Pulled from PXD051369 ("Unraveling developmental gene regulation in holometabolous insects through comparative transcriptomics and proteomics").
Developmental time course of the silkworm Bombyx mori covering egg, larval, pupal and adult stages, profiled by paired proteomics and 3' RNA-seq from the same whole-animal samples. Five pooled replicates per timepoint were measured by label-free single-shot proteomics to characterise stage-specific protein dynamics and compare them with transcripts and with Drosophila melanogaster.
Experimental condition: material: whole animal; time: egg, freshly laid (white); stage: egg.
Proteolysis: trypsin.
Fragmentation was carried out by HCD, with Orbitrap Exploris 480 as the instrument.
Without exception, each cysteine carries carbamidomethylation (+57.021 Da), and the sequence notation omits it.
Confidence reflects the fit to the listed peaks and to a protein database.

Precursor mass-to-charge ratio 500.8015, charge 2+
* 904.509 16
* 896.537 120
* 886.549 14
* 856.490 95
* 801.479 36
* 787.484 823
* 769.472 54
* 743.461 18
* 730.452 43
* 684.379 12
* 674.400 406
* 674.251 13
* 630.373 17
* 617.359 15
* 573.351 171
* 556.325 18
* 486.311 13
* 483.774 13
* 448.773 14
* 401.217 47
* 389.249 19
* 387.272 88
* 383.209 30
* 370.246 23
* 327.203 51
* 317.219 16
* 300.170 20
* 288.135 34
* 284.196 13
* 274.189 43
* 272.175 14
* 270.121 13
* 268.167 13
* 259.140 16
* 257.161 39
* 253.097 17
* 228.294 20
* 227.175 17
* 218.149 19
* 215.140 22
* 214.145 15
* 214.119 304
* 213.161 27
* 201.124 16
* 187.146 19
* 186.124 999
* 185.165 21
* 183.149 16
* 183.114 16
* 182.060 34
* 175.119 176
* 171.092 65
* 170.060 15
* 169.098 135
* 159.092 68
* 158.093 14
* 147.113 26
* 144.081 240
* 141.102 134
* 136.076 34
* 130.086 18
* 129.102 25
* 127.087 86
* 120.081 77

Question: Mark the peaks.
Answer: 175.119 -> y1 +R, 274.189 -> y2 +V, 387.272 -> y3 +L, 573.351 -> y4 +W, 674.400 -> y5 +T, 787.484 -> y6 +L, 886.549 -> y7 +V, 214.119 -> b2 +NV, 327.203 -> b3 +L, 158.093 -> y1-NH3, 257.161 -> y2-NH3, 370.246 -> y3-NH3, 556.325 -> y4-NH3, 769.472 -> y6-H2O, 186.124 -> a2, 185.165 -> internal-VL-CO, 187.146 -> internal-LT-CO, 213.161 -> internal-VL, 215.140 -> internal-LT, 270.121 -> internal-TW-H2O, 272.175 -> internal-WL-CO, 288.135 -> internal-TW, 300.170 -> internal-WL, 383.209 -> internal-LTW-H2O, 401.217 -> internal-LTW, 159.092 -> imm(W)

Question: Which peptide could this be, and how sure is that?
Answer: NVLTWLVR, almost certain

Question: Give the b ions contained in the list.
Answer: b2 and b3.